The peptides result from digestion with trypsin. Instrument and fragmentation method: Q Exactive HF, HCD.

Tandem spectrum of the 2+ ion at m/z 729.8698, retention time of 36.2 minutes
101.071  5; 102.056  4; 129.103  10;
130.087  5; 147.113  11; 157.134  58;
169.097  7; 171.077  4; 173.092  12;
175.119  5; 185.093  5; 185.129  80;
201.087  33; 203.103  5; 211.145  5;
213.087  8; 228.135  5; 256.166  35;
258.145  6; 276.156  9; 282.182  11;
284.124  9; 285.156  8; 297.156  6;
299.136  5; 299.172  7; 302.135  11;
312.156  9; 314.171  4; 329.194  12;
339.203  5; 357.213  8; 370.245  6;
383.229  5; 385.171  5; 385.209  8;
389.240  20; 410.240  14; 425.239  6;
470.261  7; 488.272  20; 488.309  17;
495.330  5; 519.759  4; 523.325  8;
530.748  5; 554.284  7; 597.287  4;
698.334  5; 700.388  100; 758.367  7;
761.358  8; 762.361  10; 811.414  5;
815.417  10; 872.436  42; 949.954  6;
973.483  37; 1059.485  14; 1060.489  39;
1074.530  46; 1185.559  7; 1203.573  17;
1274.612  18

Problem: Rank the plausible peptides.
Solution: ALAETTGDPDVLEK (99%)

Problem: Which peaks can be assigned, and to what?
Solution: {"Imm-E": 102.056, "y1-H2O": 129.103, "y1-NH3": 130.087, "y1": 147.113, "a2": 157.134, "int. AE-CO": 173.092, "int. DP-CO": 185.093, "b2": 185.129, "int. AE": 201.087, "int. TT": 203.103, "int. DP": 213.087, "b3": 256.166, "y2-H2O": 258.145, "y2": 276.156, "int. AET-H2O": 284.124, "int. AET": 302.135, "int. PDV": 312.156, "int. LAE": 314.171, "a4": 357.213, "b4": 385.209, "y3": 389.240, "int. PDVL": 425.239, "y4": 488.309, "int. PDVLE": 554.284, "y6": 700.388, "y7": 815.417, "y8": 872.436, "y9": 973.483, "y10": 1074.530, "y11-H2O": 1185.559, "y11": 1203.573, "y12": 1274.612}

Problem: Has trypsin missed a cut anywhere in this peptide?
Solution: No.